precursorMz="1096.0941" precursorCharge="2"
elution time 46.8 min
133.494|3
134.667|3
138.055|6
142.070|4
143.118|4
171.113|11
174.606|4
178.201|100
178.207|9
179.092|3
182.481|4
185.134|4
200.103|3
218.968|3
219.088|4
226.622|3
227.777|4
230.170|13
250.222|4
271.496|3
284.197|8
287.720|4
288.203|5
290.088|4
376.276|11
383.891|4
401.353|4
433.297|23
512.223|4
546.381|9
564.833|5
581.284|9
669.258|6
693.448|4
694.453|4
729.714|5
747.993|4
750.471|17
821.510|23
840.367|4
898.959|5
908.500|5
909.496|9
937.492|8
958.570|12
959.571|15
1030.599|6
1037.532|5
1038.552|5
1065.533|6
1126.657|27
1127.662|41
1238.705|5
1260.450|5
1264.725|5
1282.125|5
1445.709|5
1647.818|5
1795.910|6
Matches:
1. VALLSGGGSGHEPAHAGFIGK[TMT6plex] (very high, 99%)
Mods: a TMT 6/10/11-plex tag on K21
Molecular formula: C95[13C]4H156N27[15N]O28
Monoisotopic mass: 2190.1748 Da
Matched intensity: 35%
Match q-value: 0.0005
Protein: Triokinase/FMN cyclase (Tkfc, Q8VC30)
Position in protein: 49-69
Species: Mus musculus
Order taken from the database: V1-A2, L4-E12, P13-A14
Peak assignments:
133.494|3 [?]
134.667|3 [?]
138.055|6 [?]
142.070|4 [?]
143.118|4 [a2]
171.113|11 [b2]
174.606|4 [?]
178.201|100 [?]
178.207|9 [?]
179.092|3 [?]
182.481|4 [?]
185.134|4 [?]
200.103|3 [?]
218.968|3 [?]
219.088|4 [?]
226.622|3 [?]
227.777|4 [?]
230.170|13 [tag ion]
250.222|4 [?]
271.496|3 [?]
284.197|8 [b3]
287.720|4 [?]
288.203|5 [?]
290.088|4 [?]
376.276|11 [y1]
383.891|4 [?]
401.353|4 [?]
433.297|23 [y2]
512.223|4 [?]
546.381|9 [y3]
564.833|5 [?]
581.284|9 [internal-PAHAGF]
669.258|6 [?]
693.448|4 [y4]
694.453|4 [?]
729.714|5 [?]
747.993|4 [?]
750.471|17 [y5]
821.510|23 [y6]
840.367|4 [?]
898.959|5 [?]
908.500|5 [?]
909.496|9 [?]
937.492|8 [?]
958.570|12 [y7]
959.571|15 [?]
1030.599|6 [?]
1037.532|5 [a12]
1038.552|5 [?]
1065.533|6 [b12]
1126.657|27 [y9]
1127.662|41 [?]
1238.705|5 [?]
1260.450|5 [?]
1264.725|5 [?]
1282.125|5 [?]
1445.709|5 [?]
1647.818|5 [?]
1795.910|6 [?]

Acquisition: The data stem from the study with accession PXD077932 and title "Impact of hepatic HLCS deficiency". Derived from Mus musculus. The sample: run type: fraction series; material: liver; genotype: Hlcs floxed; time: 24 h fasted; tmt mix: eGFP-injected control and iCre-injected Hlcs liver knockout; fraction: 3. Cleavage enzyme: trypsin. Note that the data were acquired on Orbitrap Fusion Lumos with HCD fragmentation.